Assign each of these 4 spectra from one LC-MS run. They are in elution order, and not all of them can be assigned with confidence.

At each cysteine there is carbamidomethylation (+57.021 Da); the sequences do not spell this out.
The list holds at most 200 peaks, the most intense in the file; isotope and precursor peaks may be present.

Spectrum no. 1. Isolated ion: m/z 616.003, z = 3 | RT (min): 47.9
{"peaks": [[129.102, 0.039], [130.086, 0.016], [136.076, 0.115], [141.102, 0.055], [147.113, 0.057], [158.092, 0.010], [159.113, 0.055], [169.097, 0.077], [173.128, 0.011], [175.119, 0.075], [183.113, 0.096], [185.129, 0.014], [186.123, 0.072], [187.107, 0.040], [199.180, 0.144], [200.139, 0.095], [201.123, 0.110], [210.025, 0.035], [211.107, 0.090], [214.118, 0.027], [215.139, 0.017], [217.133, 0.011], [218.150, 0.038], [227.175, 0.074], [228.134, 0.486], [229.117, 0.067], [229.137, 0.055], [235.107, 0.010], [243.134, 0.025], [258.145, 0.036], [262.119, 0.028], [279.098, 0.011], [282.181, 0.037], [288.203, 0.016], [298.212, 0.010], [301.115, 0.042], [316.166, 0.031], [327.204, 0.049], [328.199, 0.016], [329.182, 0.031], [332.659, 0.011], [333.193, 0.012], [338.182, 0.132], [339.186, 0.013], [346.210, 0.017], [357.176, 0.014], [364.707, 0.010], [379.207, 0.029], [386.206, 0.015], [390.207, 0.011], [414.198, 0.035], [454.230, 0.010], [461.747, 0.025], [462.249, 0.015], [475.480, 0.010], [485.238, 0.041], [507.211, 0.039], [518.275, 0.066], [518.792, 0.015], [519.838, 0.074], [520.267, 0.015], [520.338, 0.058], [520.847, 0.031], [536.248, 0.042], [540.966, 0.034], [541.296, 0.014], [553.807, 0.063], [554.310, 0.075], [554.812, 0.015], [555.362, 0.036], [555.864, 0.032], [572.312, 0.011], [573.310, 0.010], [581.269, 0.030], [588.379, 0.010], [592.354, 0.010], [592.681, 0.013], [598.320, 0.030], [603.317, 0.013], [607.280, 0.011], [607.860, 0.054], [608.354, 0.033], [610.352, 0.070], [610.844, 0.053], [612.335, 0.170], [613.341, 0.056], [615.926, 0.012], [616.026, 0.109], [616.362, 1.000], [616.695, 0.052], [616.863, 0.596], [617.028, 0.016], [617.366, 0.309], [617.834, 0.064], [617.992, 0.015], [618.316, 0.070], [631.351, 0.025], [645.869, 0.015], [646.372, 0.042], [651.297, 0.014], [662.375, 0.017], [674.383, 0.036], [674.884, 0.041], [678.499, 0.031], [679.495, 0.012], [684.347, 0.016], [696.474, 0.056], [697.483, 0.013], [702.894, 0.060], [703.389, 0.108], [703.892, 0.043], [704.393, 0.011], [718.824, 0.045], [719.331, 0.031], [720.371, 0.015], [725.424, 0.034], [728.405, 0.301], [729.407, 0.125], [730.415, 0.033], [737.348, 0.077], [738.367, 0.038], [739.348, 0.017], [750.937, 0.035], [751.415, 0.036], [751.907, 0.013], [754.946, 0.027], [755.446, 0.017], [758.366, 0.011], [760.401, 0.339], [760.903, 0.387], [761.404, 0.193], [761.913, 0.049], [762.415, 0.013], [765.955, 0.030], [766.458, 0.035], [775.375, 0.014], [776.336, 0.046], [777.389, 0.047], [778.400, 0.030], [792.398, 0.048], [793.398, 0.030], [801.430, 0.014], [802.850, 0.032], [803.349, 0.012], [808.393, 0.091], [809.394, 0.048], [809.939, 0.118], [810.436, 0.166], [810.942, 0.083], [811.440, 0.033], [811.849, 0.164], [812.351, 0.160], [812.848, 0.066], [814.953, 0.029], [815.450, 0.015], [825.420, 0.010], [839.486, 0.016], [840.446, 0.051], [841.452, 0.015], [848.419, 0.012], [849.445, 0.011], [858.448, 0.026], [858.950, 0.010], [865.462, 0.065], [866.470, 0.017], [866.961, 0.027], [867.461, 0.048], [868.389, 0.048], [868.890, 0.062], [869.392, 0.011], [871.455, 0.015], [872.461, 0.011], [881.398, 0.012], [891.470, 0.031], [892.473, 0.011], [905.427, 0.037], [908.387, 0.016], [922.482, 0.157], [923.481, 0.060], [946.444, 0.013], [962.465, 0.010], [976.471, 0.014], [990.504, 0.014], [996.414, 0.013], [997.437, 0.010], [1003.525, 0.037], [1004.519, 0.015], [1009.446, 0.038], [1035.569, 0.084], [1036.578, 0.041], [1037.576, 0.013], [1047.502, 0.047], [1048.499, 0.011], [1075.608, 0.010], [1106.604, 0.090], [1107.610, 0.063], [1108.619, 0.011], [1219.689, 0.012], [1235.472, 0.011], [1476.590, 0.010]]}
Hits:
1. LNVN[Deamidated]GGAIALGHPIGASGAR | 0.98
PTMs: deamidation on N4; Monoisotopic mass: 1844.9857 Da; Protein's organism: Synechocystis sp.; Neutral mass: 1844.987 Da
Assigned peaks: 158.092 = y1-NH3; 175.119 = y1; 200.139 = a2; 211.107 = b2-NH3; 228.134 = b2; 229.137 = b2 M+1; 298.212 = int(IAL); 301.115 = int(N[Deamidated]GGA); 327.204 = b3; 329.182 = int(IGAS); 364.707 = y8^2; 379.207 = int(ALGH); 390.207 = y4; 461.747 = y10^2; 462.249 = y10^2 M+1; 518.275 = y6; 553.807 = y12^2; 554.310 = y12^2 M+1; 554.812 = y12^2 M+2; 610.352 = y13^2; 631.351 = y7; 645.869 = y14^2; 674.383 = y15^2; 674.884 = y15^2 M+1; 702.894 = y16^2; 728.405 = y8; 729.407 = y8 M+1; 730.415 = y8 M+2; 760.401 = y17^2; 760.903 = y17^2 M+1; 761.404 = y17^2 M+2; 792.398 = b18-NH3^2; 801.430 = y18-NH3^2; 809.939 = y18^2; 810.436 = y18^2 M+1; 810.942 = y18^2 M+2; 811.440 = y18^2 M+3; 858.448 = y19-NH3^2; 858.950 = y19-NH3^2 M+1; 865.462 = y9; 866.470 = y9 M+1; 866.961 = y19^2; 867.461 = y19^2 M+1; 922.482 = y10; 923.481 = y10 M+1; 1035.569 = y11; 1036.578 = y11 M+1; 1037.576 = y11 M+2; 1106.604 = y12; 1107.610 = y12 M+1; 1108.619 = y12 M+2; 1219.689 = y13

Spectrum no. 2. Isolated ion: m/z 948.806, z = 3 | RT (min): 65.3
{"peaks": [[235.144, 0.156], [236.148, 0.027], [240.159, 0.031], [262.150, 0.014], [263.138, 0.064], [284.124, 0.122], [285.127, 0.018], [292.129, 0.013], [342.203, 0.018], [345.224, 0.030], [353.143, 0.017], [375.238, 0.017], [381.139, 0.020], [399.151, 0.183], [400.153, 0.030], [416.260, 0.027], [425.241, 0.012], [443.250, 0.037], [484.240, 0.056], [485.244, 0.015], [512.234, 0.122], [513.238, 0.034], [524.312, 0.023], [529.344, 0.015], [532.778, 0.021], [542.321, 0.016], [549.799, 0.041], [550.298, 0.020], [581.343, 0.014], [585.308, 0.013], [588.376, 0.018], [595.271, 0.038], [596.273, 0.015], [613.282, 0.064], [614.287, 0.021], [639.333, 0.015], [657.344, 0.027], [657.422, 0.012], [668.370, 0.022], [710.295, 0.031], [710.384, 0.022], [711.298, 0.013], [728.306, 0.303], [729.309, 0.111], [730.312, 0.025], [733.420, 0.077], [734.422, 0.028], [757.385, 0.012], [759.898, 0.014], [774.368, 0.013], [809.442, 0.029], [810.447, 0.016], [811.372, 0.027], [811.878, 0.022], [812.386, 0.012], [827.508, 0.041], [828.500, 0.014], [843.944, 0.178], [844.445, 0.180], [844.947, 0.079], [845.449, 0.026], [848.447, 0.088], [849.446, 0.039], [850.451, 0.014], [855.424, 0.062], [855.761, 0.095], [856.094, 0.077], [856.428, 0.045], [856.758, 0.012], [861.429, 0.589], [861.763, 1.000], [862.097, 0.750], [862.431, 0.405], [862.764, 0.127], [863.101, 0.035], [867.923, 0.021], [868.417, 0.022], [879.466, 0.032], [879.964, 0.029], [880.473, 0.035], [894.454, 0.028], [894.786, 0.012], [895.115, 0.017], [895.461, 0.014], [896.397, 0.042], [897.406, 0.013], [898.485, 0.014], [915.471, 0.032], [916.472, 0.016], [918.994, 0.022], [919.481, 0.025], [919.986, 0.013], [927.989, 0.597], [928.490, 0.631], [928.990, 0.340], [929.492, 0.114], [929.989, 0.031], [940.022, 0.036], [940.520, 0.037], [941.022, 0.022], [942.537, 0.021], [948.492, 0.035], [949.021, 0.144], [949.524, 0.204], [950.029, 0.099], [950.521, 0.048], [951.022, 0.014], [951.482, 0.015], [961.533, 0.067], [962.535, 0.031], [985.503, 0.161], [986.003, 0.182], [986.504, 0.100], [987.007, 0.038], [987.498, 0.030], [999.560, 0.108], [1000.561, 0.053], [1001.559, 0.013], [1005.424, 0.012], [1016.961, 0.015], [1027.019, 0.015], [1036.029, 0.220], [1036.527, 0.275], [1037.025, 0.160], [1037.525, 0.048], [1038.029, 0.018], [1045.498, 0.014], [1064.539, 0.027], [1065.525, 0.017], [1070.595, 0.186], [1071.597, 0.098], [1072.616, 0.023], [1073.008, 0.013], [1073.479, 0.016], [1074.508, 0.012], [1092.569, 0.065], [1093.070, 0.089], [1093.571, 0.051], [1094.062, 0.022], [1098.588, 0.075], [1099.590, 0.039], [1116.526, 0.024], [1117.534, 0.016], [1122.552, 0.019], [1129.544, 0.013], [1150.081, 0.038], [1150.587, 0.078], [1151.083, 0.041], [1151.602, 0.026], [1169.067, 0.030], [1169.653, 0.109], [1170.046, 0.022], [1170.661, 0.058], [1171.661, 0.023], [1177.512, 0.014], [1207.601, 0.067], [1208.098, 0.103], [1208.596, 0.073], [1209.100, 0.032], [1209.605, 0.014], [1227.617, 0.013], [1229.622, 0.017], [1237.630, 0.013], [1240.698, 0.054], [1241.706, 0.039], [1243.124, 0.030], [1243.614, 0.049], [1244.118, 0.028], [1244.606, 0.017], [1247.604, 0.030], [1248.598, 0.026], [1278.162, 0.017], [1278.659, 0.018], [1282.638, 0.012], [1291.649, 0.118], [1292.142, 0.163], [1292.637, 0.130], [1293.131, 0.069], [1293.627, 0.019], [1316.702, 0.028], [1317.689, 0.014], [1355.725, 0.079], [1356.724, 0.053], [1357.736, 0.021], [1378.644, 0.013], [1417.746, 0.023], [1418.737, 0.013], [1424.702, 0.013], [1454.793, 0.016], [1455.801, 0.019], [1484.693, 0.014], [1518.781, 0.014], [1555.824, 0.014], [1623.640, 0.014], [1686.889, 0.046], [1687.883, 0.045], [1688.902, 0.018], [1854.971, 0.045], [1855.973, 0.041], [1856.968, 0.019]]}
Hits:
1. YVPADDLTDPAPATTFAHLDGTTVLSR | 0.99
PTMs: none; Monoisotopic mass: 2843.3978 Da; Protein's organism: Synechocystis sp.; Neutral mass: 2843.396 Da; Termini: one end was not made by the enzyme
Assigned peaks: 235.144 = a2; 236.148 = a2 M+1; 262.150 = y2; 263.138 = b2; 284.124 = int(PAD); 285.127 = int(PAD) M+1; 375.238 = y3; 399.151 = int(PADD); 400.153 = int(PADD) M+1; 512.234 = int(PADDL); 513.238 = int(PADDL) M+1; 549.799 = y10^2; 550.298 = y10^2 M+1; 613.282 = int(PADDLT); 614.287 = int(PADDLT) M+1; 733.420 = y7; 734.422 = y7 M+1; 759.898 = y14^2; 774.368 = b7; 843.944 = y16^2; 844.445 = y16^2 M+1; 844.947 = y16^2 M+2; 845.449 = y16^2 M+3; 848.447 = y8; 849.446 = y8 M+1; 850.451 = y8 M+2; 861.429 = y25^3; 861.763 = y25^3 M+1; 862.097 = y25^3 M+2; 862.431 = y25^3 M+3; 879.466 = y17^2; 879.964 = y17^2 M+1; 880.473 = y17^2 M+2; 894.454 = y26^3; 894.786 = y26^3 M+1; 895.115 = y26^3 M+2; 918.994 = y18-H2O^2; 919.481 = y18-NH3^2; 919.986 = y18-NH3^2 M+1; 927.989 = y18^2; 928.490 = y18^2 M+1; 928.990 = y18^2 M+2; 929.492 = y18^2 M+3; 961.533 = y9; 962.535 = y9 M+1; 985.503 = y19^2; 986.003 = y19^2 M+1; 986.504 = y19^2 M+2; 987.007 = y19^2 M+3; 1027.019 = y20-H2O^2; 1036.029 = y20^2; 1036.527 = y20^2 M+1; 1037.025 = y20^2 M+2; 1037.525 = y20^2 M+3; 1092.569 = y21^2; 1093.070 = y21^2 M+1; 1093.571 = y21^2 M+2; 1098.588 = y10; 1099.590 = y10 M+1; 1150.081 = y22^2; 1150.587 = y22^2 M+1; 1151.083 = y22^2 M+2; 1207.601 = y23^2; 1208.098 = y23^2 M+1; 1208.596 = y23^2 M+2; 1209.100 = y23^2 M+3; 1243.124 = y24^2; 1282.638 = y25-H2O^2; 1291.649 = y25^2; 1292.142 = y25^2 M+1; 1292.637 = y25^2 M+2; 1293.131 = y25^2 M+3; 1316.702 = y12; 1417.746 = y13; 1418.737 = y13 M+1; 1518.781 = y14; 1686.889 = y16; 1687.883 = y16 M+1; 1854.971 = y18; 1855.973 = y18 M+1; 1856.968 = y18 M+2

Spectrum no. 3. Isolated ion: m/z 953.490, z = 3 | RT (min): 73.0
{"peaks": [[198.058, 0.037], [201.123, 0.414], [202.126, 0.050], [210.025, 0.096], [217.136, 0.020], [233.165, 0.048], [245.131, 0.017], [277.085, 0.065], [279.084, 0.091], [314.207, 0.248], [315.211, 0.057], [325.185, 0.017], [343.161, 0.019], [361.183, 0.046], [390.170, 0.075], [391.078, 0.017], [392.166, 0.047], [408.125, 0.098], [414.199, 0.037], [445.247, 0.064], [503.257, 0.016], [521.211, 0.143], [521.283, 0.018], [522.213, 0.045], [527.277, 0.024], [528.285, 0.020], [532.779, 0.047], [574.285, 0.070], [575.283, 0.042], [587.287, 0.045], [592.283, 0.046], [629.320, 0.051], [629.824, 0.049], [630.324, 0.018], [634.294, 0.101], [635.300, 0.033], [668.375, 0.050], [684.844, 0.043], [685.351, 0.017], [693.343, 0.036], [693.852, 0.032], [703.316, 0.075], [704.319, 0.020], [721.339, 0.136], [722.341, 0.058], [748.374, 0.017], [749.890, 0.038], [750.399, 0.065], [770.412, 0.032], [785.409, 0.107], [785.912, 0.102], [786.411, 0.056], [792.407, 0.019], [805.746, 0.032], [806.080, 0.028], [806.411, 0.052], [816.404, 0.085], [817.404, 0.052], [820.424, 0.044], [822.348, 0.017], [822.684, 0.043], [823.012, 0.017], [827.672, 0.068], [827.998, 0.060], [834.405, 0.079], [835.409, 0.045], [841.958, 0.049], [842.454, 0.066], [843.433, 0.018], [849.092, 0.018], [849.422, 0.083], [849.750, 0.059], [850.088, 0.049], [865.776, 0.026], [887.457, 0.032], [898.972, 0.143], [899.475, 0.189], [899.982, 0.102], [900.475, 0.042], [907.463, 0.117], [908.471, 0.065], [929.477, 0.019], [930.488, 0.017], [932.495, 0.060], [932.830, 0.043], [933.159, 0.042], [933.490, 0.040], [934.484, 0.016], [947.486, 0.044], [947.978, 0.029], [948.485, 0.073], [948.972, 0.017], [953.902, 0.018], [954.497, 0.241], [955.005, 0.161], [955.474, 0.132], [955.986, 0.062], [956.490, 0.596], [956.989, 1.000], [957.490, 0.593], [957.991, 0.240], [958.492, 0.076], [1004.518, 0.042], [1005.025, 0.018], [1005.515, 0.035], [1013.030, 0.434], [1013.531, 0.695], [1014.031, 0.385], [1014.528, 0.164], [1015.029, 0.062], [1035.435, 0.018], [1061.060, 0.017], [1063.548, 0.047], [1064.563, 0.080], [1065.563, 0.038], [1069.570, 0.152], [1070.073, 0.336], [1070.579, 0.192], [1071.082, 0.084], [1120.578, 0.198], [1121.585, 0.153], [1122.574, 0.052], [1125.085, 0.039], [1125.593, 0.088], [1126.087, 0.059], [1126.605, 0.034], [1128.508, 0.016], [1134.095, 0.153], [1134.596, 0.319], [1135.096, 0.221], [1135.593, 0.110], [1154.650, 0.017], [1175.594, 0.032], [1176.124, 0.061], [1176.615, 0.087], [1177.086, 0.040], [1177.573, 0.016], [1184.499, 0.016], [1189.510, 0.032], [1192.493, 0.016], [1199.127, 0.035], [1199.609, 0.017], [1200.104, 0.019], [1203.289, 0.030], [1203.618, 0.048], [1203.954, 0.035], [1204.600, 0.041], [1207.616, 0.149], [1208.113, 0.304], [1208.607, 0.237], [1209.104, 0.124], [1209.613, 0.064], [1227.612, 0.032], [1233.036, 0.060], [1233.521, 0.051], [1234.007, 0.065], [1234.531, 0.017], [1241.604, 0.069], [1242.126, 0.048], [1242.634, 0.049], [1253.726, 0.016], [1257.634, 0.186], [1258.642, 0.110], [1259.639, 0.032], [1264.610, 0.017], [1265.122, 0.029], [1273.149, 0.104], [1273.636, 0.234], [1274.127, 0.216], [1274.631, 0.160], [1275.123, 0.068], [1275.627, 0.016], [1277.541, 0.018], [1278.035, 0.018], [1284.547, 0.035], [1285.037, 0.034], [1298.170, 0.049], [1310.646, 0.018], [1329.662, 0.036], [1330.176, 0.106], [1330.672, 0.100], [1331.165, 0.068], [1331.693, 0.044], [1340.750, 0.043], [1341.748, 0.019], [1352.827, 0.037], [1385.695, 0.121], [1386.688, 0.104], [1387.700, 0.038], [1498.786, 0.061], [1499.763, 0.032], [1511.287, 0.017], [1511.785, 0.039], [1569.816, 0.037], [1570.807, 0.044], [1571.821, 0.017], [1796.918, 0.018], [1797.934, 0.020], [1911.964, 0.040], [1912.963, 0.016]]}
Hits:
1. TVIMM[Oxidation]ELIN[Deamidated]NIAIQHGGVSVFGGVGER | 0.75
2. TVIMM[Oxidation]ELINN[Deamidated]IAIQHGGVSVFGGVGER | 0.20
The site of the modification is ambiguous.
Protein's organism: Synechocystis sp.; Neutral mass: 2857.448 Da
Assigned peaks (first sequence): 201.123 = b2; 202.126 = b2 M+1; 217.136 = int(IM-CO); 245.131 = int(IM); 277.085 = int(M[Oxidation]E); 279.084 = int(MM[Oxidation]); 314.207 = b3; 315.211 = b3 M+1; 343.161 = int(IN[Deamidated]N); 361.183 = y3; 390.170 = int(M[Oxidation]EL); 392.166 = int(IMM[Oxidation]); 408.125 = int(MM[Oxidation]E); 414.199 = int(N[Deamidated]NIA); 445.247 = b4; 503.257 = int(M[Oxidation]ELI); 521.211 = int(IMM[Oxidation]E); 522.213 = int(IMM[Oxidation]E) M+1; 528.285 = b5-CH4SO; 574.285 = y6; 575.283 = y6 M+1; 592.283 = b5; 629.320 = y13^2; 629.824 = y13^2 M+1; 630.324 = y13^2 M+2; 684.844 = y14-NH3^2; 685.351 = y14-NH3^2 M+1; 693.343 = y14^2; 703.316 = b6-H2O; 704.319 = b6-H2O M+1; 749.890 = y15^2; 770.412 = b7-CH4SO; 785.409 = y16^2; 785.912 = y16^2 M+1; 786.411 = y16^2 M+2; 806.411 = a7; 816.404 = b7-H2O; 817.404 = b7-H2O M+1; 820.424 = y8; 834.405 = b7; 835.409 = b7 M+1; 841.958 = y17^2; 842.454 = y17^2 M+1; 849.092 = y24^3; 898.972 = y18^2; 899.475 = y18^2 M+1; 899.982 = y18^2 M+2; 907.463 = y9; 908.471 = y9 M+1; 929.477 = b8-H2O; 930.488 = b8-H2O M+1; 947.486 = b8; 956.490 = y19^2; 956.989 = y19^2 M+1; 957.490 = y19^2 M+2; 957.991 = y19^2 M+3; 1004.518 = y20-NH3^2; 1005.025 = y20-NH3^2 M+1; 1013.030 = y20^2; 1013.531 = y20^2 M+1; 1014.031 = y20^2 M+2; 1014.528 = y20^2 M+3; 1063.548 = y11; 1069.570 = b20^2; 1070.073 = b20^2 M+1; 1070.579 = b20^2 M+2; 1071.082 = b20^2 M+3; 1120.578 = y12; 1121.585 = y12 M+1; 1125.085 = y22-H2O^2; 1125.593 = y22-NH3^2; 1126.087 = y22-NH3^2 M+1; 1134.095 = y22^2; 1134.596 = y22^2 M+1; 1135.096 = y22^2 M+2; 1135.593 = y22^2 M+3; 1207.616 = y23^2; 1208.113 = y23^2 M+1; 1208.607 = y23^2 M+2; 1209.104 = y23^2 M+3; 1257.634 = y13; 1258.642 = y13 M+1; 1259.639 = y13 M+2; 1264.610 = y24-NH3^2; 1265.122 = y24-NH3^2 M+1; 1273.149 = y24^2; 1329.662 = y25^2; 1385.695 = y14; 1386.688 = y14 M+1; 1387.700 = y14 M+2; 1498.786 = y15; 1569.816 = y16; 1570.807 = y16 M+1; 1571.821 = y16 M+2; 1796.918 = y18; 1797.934 = y18 M+1; 1911.964 = y19; 1912.963 = y19 M+1

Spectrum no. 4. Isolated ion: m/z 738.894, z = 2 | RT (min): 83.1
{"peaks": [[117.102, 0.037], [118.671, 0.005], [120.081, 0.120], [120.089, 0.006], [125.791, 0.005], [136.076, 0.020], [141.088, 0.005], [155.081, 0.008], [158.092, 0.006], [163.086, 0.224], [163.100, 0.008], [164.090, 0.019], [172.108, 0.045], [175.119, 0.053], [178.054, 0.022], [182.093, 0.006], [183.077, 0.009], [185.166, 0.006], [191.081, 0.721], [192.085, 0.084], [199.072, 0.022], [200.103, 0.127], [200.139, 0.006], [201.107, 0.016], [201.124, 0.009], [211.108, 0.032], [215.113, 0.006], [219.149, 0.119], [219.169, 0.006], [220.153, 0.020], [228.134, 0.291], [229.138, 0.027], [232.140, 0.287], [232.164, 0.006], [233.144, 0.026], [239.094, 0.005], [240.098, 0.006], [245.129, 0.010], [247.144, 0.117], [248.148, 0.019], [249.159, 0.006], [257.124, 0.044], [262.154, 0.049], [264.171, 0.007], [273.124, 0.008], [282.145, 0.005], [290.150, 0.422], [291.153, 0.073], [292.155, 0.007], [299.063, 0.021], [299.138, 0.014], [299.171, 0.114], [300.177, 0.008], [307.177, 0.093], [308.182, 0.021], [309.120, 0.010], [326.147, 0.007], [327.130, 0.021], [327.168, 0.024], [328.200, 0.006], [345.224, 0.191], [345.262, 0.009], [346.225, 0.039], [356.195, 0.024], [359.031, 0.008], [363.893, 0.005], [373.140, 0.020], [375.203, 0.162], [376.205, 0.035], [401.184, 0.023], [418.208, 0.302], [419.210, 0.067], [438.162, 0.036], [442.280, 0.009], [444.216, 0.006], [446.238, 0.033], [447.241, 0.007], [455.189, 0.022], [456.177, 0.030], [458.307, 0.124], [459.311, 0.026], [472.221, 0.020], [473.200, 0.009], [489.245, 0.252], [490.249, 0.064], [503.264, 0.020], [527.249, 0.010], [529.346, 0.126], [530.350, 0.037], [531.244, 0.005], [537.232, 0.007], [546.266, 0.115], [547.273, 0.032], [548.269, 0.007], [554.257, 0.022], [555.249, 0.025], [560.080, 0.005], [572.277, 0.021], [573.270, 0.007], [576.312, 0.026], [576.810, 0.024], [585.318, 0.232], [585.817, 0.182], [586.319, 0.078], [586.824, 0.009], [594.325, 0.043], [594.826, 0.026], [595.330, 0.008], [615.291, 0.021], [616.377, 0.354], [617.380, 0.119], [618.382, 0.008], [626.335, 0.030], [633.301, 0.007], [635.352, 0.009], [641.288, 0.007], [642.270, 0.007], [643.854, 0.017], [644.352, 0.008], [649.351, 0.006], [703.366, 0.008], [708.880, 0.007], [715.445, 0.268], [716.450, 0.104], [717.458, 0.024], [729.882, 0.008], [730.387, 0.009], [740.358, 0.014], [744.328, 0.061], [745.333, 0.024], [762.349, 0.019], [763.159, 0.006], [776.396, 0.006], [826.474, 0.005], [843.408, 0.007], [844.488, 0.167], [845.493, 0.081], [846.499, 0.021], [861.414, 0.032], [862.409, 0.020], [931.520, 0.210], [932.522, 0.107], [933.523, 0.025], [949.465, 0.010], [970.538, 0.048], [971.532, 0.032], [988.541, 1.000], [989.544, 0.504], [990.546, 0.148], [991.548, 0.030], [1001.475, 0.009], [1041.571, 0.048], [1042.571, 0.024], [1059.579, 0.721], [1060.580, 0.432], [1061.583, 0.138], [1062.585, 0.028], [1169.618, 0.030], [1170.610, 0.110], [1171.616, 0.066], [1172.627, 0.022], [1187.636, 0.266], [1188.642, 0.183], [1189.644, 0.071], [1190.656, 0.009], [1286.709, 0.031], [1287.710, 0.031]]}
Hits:
1. [Carbamyl]-FVQAGSEVSALLGR | 0.80
Neutral mass: 1475.773 Da
Assigned peaks: 120.081 = imm. F; 158.092 = y1-NH3; 163.086 = a1; 164.090 = a1 M+1; 172.108 = int(QA-CO); 175.119 = y1; 191.081 = b1; 192.085 = b1 M+1; 200.103 = int(QA); 200.139 = int(VQ-CO); 201.107 = int(QA) M+1; 215.113 = y2-NH3; 228.134 = int(VQ); 229.138 = int(VQ) M+1; 232.140 = y2; 233.144 = y2 M+1; 257.124 = int(QAG); 262.154 = a2; 290.150 = b2; 291.153 = b2 M+1; 292.155 = b2 M+2; 299.171 = int(VQA); 300.177 = int(VQA) M+1; 328.200 = y3-NH3; 345.224 = y3; 346.225 = y3 M+1; 356.195 = int(VQAG); 401.184 = b3-NH3; 418.208 = b3; 419.210 = b3 M+1; 458.307 = y4; 459.311 = y4 M+1; 472.221 = b4-NH3; 489.245 = b4; 490.249 = b4 M+1; 529.346 = y5; 530.350 = y5 M+1; 546.266 = b5; 547.273 = b5 M+1; 585.318 = y12-H2O^2; 585.817 = y12-H2O^2 M+1; 586.319 = y12-H2O^2 M+2; 586.824 = y12-H2O^2 M+3; 594.325 = y12^2; 594.826 = y12^2 M+1; 595.330 = y12^2 M+2; 615.291 = b6-H2O; 616.377 = y6; 617.380 = y6 M+1; 618.382 = y6 M+2; 633.301 = b6; 643.854 = y13^2; 644.352 = y13^2 M+1; 715.445 = y7; 716.450 = y7 M+1; 717.458 = y7 M+2; 729.882 = prec-H2O^2; 730.387 = prec-NH3^2; 744.328 = b7-H2O; 745.333 = b7-H2O M+1; 826.474 = y8-H2O; 844.488 = y8; 845.493 = y8 M+1; 846.499 = y8 M+2; 861.414 = b8; 931.520 = y9; 932.522 = y9 M+1; 933.523 = y9 M+2; 970.538 = y10-H2O; 988.541 = y10; 989.544 = y10 M+1; 990.546 = y10 M+2; 991.548 = y10 M+3; 1001.475 = b10-H2O; 1041.571 = y11-H2O; 1042.571 = y11-H2O M+1; 1059.579 = y11; 1060.580 = y11 M+1; 1061.583 = y11 M+2; 1062.585 = y11 M+3; 1169.618 = y12-H2O; 1170.610 = y12-NH3; 1171.616 = y12-NH3 M+1; 1172.627 = y12-NH3 M+2; 1187.636 = y12; 1188.642 = y12 M+1; 1189.644 = y12 M+2; 1190.656 = y12 M+3; 1286.709 = y13; 1287.710 = y13 M+1

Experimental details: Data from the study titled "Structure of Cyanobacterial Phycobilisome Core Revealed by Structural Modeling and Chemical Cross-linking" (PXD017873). The sample material stems from Synechocystis sp. PCC 6803 substr. GT-S. Sample details: treatment: BS3 chemical cross-linking. Proteolytic enzyme: trypsin. The spectra were recorded on Q Exactive HF.